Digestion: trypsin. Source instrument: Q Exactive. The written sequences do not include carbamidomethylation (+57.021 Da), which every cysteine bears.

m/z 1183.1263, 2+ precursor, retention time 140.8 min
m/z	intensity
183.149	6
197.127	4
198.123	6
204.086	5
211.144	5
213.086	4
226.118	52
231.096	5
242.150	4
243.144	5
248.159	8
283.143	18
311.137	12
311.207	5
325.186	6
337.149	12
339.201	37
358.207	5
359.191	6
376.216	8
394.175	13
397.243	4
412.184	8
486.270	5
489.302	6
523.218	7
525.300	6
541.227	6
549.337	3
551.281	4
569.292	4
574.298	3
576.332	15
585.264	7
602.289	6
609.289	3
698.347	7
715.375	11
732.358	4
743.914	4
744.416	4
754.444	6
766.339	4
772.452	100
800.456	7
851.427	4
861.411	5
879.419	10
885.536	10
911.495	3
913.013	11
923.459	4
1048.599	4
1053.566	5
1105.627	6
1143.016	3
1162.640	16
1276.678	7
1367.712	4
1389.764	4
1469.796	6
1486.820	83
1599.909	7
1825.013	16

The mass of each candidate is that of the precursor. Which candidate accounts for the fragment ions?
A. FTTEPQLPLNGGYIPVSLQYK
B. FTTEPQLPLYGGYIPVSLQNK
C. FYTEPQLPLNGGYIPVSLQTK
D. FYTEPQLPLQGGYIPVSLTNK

C, which is FYTEPQLPLNGGYIPVSLQTK.

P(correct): 0.99
Fragment assignments: int LP-CO 183.149; int PV 197.127; int PQ-CO 198.123; int LP 211.144; int TE-H2O 213.086; int PQ 226.118; int TE 231.096; int QL 242.150; y2 248.159; a2 283.143; b2 311.137; int PLN 325.186; int PQL 339.201; y3-H2O 358.207; y3-NH3 359.191; y3 376.216; b3-H2O 394.175; int IPVS 397.243; b3 412.184; y4 489.302; b4-H2O 523.218; int PVSLQ 525.300; b4 541.227; int PQLPL 549.337; y5 576.332; int PLNGGY 602.289; y14++ 743.914; y14++ isotope 744.416; y7-H2O 754.444; b6 766.339; y7 772.452; y15++ 800.456; a7 851.427; b7-H2O 861.411; b7 879.419; y8 885.536; y17++ 913.013; y9 1048.599; y10 1105.627; y11 1162.640; y12 1276.678; y13 1389.764; y14-NH3 1469.796; y14 1486.820; y15 1599.909; y17 1825.013